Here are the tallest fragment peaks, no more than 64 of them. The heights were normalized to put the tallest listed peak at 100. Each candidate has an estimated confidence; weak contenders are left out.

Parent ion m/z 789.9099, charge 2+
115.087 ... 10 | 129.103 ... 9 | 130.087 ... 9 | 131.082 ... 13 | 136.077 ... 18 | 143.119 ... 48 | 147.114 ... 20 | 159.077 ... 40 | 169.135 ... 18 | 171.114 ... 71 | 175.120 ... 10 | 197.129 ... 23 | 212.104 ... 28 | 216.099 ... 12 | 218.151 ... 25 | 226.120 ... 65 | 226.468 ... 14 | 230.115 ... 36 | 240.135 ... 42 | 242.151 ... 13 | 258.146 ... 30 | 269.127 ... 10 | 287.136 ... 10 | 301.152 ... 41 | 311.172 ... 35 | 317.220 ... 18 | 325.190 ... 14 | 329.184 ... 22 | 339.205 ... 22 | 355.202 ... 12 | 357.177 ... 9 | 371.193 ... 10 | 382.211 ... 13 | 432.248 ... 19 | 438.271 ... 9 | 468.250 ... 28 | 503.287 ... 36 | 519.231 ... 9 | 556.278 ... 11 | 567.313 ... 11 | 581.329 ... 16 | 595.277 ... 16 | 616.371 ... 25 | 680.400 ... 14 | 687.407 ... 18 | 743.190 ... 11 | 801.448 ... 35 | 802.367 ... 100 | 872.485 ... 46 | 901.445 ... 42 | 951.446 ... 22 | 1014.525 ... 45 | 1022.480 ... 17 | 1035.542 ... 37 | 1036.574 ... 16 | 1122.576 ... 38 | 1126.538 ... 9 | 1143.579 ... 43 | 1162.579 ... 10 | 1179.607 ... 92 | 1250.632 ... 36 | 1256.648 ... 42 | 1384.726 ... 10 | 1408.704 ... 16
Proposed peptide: VASAAGSYANALADVAK, 99%
Bonds covered: 14 of 16 | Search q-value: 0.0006 | Stretches of unproven order: V1-A2, S7-Y8
Explained peaks:
115.087 ... 10 [n/a] | 129.103 ... 9 [y1-H2O] | 130.087 ... 9 [y1-NH3] | 131.082 ... 13 [internal-AS-CO] | 136.077 ... 18 [Y immonium] | 143.119 ... 48 [a2] | 147.114 ... 20 [y1] | 159.077 ... 40 [internal-AS] | 169.135 ... 18 [n/a] | 171.114 ... 71 [b2] | 175.120 ... 10 [n/a] | 197.129 ... 23 [n/a] | 212.104 ... 28 [internal-ASA-H2O] | 216.099 ... 12 [internal-AGS] | 218.151 ... 25 [y2] | 226.120 ... 65 [n/a] | 226.468 ... 14 [n/a] | 230.115 ... 36 [internal-ASA] | 240.135 ... 42 [b3-H2O] | 242.151 ... 13 [n/a] | 258.146 ... 30 [b3] | 269.127 ... 10 [n/a] | 287.136 ... 10 [internal-SAAG] | 301.152 ... 41 [internal-ASAA] | 311.172 ... 35 [b4-H2O] | 317.220 ... 18 [y3] | 325.190 ... 14 [n/a] | 329.184 ... 22 [b4] | 339.205 ... 22 [n/a] | 355.202 ... 12 [n/a] | 357.177 ... 9 [internal-ADVA] | 371.193 ... 10 [internal-ALAD] | 382.211 ... 13 [b5-H2O] | 432.248 ... 19 [y4] | 438.271 ... 9 [n/a] | 468.250 ... 28 [n/a] | 503.287 ... 36 [y5] | 519.231 ... 9 [n/a] | 556.278 ... 11 [n/a] | 567.313 ... 11 [n/a] | 581.329 ... 16 [n/a] | 595.277 ... 16 [n/a] | 616.371 ... 25 [y6] | 680.400 ... 14 [n/a] | 687.407 ... 18 [y7] | 743.190 ... 11 [n/a] | 801.448 ... 35 [y8] | 802.367 ... 100 [n/a] | 872.485 ... 46 [y9] | 901.445 ... 42 [n/a] | 951.446 ... 22 [n/a] | 1014.525 ... 45 [n/a] | 1022.480 ... 17 [n/a] | 1035.542 ... 37 [n/a] | 1036.574 ... 16 [n/a] | 1122.576 ... 38 [y11] | 1126.538 ... 9 [n/a] | 1143.579 ... 43 [n/a] | 1162.579 ... 10 [y12-NH3] | 1179.607 ... 92 [y12] | 1250.632 ... 36 [y13] | 1256.648 ... 42 [n/a] | 1384.726 ... 10 [n/a] | 1408.704 ... 16 [y15]

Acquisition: Cleaved with trypsin. The technique used to fragment the peptides was HCD.